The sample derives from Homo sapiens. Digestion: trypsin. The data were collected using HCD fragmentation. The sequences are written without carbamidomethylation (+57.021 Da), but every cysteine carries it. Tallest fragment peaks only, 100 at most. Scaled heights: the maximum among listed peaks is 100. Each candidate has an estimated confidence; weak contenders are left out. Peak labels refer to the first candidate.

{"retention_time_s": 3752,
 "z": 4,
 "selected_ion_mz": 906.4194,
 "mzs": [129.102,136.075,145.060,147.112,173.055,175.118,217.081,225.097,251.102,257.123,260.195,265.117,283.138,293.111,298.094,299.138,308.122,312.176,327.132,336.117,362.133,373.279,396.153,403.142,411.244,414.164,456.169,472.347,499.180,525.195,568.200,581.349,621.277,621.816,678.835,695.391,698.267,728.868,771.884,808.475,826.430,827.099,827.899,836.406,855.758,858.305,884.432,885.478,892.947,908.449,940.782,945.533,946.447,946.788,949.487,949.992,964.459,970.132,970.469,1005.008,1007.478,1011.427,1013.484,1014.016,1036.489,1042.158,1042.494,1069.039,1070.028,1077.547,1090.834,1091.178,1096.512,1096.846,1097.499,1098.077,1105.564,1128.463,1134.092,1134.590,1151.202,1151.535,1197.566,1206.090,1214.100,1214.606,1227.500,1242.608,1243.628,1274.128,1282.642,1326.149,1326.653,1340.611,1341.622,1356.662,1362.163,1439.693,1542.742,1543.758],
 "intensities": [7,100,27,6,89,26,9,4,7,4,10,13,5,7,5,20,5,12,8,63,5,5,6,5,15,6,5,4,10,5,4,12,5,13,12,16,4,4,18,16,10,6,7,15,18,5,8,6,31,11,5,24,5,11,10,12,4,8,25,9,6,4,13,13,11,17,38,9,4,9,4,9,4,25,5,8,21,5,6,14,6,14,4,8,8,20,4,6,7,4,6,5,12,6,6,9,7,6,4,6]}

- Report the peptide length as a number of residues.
  30 residues.

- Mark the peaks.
  175.118 -> y1+ +R; 312.176 -> y2+ +H; 411.244 -> y3+ +V; 581.349 -> y5+ +GI; 695.391 -> y6+ +N; 808.475 -> y7+ +L; 945.533 -> y8+ +H; 1105.564 -> y9+ +C; 621.816 -> y10++ +H; 1356.662 -> y11+ +N; 678.835 -> y11++; 771.884 -> y13++ +SV; 836.406 -> y14++ +E; 892.947 -> y15++ +L; 949.487 -> y16++ +I; 1077.547 -> y18++ +QQ; 1134.092 -> y19++ +I; 1214.100 -> y20++ +C; 1282.642 -> y21++ +H; 1326.149 -> y22++ +S; 884.432 -> y22+++; 970.132 -> y25+++ +ADA; 1042.158 -> y27+++ +SE; 1096.512 -> y28+++ +Y; 173.055 -> b1+ +(+43.01)-E; 336.117 -> b2+ +Y; 499.180 -> b3+ +Y; 827.899 -> y14-NH3++; 1005.008 -> y17-NH3++; 1069.039 -> y18-NH3++; 1274.128 -> y21-NH3++; 568.200 -> b4-H2O+; 145.060 -> a1+; 308.122 -> a2+; 217.081 -> int(SE); 225.097 -> int(SH); 251.102 -> int(YS); 257.123 -> int(QQ); 298.094 -> int(HC); 299.138 -> int(YY-CO); 327.132 -> int(YY); 396.153 -> int(YYS-H2O); 403.142 -> int(SEAD); 414.164 -> int(YYS); 136.075 -> Y immonium; 949.992 -> y16++ iso1; 970.469 -> y25+++ iso1; 1042.494 -> y27+++ iso1; 1134.590 -> y19++ iso1; 1214.606 -> y20++ iso1; 1326.653 -> y22++ iso1

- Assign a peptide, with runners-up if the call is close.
  (+43.01)-EYYSEADASHCIQQILESVNHCHLNGIVHR [99%]

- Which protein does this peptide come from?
  Calcium/calmodulin-dependent protein kinase type II subunit delta (CAMK2D, Q13557), residues 106 to 135.

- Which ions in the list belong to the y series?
  y1, y2, y3, y5, y6, y7, y8, y9, y10, y11, y13, y14, y15, y16, y18, y19, y20, y21, y22, y25, y27 and y28.

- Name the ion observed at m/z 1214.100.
  m/z 1214.100 is labelled y20++, which refers to the last 20 residues (CIQQILESVNHCHLNGIVHR), charge 2+.

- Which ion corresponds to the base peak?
  m/z 136.075 is due to Y immonium, that is, the immonium ion of tyrosine.